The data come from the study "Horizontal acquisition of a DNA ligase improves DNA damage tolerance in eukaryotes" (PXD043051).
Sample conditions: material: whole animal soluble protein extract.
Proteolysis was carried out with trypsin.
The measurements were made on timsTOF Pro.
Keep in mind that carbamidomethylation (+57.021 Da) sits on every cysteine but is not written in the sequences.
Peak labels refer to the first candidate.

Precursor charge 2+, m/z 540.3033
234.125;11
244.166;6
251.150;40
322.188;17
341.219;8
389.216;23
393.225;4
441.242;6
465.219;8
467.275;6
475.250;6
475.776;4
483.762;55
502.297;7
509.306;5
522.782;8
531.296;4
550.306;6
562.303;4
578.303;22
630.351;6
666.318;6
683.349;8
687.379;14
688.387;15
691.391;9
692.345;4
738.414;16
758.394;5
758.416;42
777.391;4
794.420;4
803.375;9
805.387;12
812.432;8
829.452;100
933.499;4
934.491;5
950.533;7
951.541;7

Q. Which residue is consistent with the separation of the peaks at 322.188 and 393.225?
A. Here the gap is 71.037, a match for alanine (A) with its residue mass of 71.037.

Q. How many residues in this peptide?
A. It contains 11 residues.

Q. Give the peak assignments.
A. 389.216: y4; 502.297: y5 +I; 630.351: y6 +Q; 687.379: y7 +G; 758.416: y8 +A; 829.452: y9 +A; 483.762: y10^2+ +H; 251.150: b2 +LH; 322.188: b3 +A; 393.225: b4 +A; 578.303: b6 +GQ; 691.391: b7 +I; 933.499: b10 +GGQ; 812.432: y9-NH3; 475.250: y10-NH3^2+; 550.306: a6; 531.296: p-H2O^2+

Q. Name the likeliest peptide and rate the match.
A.
1. LHAAGQIGGQK - 0.99
Further peaks fit a co-eluting peptide: KPATATPAPPK, 2+, precursor 539.82. Ions: 244.166: y2; 341.219: y3; 509.306: y5; 738.414: b8; 950.533: y10